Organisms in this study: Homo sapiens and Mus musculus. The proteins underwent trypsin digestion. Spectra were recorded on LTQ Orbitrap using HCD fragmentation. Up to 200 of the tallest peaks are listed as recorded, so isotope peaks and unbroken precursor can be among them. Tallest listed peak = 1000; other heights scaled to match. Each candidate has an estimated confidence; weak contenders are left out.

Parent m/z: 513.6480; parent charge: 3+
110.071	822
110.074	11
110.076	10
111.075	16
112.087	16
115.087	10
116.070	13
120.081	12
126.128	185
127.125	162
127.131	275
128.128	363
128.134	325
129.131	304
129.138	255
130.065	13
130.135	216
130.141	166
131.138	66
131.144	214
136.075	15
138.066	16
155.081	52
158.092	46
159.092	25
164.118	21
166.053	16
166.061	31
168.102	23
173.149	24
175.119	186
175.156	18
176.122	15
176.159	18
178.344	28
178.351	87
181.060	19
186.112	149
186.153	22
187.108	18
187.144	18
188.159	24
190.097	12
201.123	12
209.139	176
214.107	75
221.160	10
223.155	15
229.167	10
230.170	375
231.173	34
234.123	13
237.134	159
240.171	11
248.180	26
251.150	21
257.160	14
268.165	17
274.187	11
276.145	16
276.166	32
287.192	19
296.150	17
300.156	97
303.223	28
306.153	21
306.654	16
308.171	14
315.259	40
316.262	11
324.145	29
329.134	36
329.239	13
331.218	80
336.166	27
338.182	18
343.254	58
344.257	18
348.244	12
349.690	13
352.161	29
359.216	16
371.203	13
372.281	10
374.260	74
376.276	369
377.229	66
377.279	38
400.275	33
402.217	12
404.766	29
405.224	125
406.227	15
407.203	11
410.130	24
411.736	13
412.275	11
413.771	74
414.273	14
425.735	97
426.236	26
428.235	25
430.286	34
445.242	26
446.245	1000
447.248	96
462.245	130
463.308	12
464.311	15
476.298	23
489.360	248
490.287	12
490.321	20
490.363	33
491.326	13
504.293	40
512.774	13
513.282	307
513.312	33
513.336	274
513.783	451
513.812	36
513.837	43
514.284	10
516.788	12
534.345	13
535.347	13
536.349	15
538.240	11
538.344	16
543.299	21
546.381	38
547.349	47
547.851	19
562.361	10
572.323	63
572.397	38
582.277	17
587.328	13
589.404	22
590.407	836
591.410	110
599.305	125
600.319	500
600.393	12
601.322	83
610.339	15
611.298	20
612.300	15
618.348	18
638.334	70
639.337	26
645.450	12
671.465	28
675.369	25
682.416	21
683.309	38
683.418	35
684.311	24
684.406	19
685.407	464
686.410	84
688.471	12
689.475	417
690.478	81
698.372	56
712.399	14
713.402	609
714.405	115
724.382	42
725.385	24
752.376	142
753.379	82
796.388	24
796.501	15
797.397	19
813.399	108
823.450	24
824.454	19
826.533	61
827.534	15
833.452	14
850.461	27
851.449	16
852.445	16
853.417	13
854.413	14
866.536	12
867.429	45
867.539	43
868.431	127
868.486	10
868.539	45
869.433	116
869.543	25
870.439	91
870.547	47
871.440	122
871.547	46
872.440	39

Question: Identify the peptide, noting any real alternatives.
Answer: (tmt)-TDPGIHVTLK(tmt) (confidence 0.99)

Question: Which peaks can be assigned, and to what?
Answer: b_2 at 446.245; y_3 at 590.407; immonium H at 110.071; b_5 at 713.402; b_4 at 600.319; a_5 at 685.407; y_4 at 689.475; cleaved tag at 230.170; y_1 at 376.276; reporter ion at 128.128; reporter ion at 128.134; reporter ion at 129.131; reporter ion at 127.131; reporter ion at 129.138; y_2 at 489.360; reporter ion at 130.135; reporter ion at 131.144; reporter ion at 126.128; internal HV-CO at 209.139; reporter ion at 130.141; reporter ion at 127.125; internal HV at 237.134; internal PGIH at 405.224; b_5 M+1 at 714.405; y_3 M+1 at 591.410; b_6^2 at 425.735; b_2 M+1 at 447.248; a_5 M+1 at 686.410; b_4 M+1 at 601.322; y_4 M+1 at 690.478; b_1 at 331.218; y_5^2 at 413.771; reporter ion at 131.138; a_4 at 572.323; y_5 at 826.533; internal PG at 155.081; y_8^2 at 547.349; internal PGIHV at 504.293; y_3-H2O at 572.397; y_1 M+1 at 377.279; cleaved tag M+1 at 231.173; y_2 M+1 at 490.363; y_5-H2O^2 at 404.766; y_4-H2O at 671.465; a_1 at 303.223; b_6 at 850.461; b_6^2 M+1 at 426.236; b_2-H2O at 428.235; b_3 at 543.299; internal IH at 251.150; y_3-NH3^2 at 287.192; y_8^2 M+1 at 547.851; internal HVT at 338.182; internal PGI at 268.165; y_8-H2O^2 at 538.344; immonium H M+1 at 111.075; internal PGIH M+1 at 406.227; y_5 M+1 at 827.534; internal IH-CO at 223.155; y_5^2 M+1 at 414.273; internal GIH at 308.171; b_8-H2O^2 at 516.788; internal VT at 201.123

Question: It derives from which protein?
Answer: Collagen alpha-2(V) chain (Col5a2, Q3U962, Mus musculus), residues 1262 to 1271.

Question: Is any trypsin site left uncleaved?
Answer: Count: 0.

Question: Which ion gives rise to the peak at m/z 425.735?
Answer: mz=425.735; ion=b_6^2; description=the first 6 residues (TDPGIH), charge 2+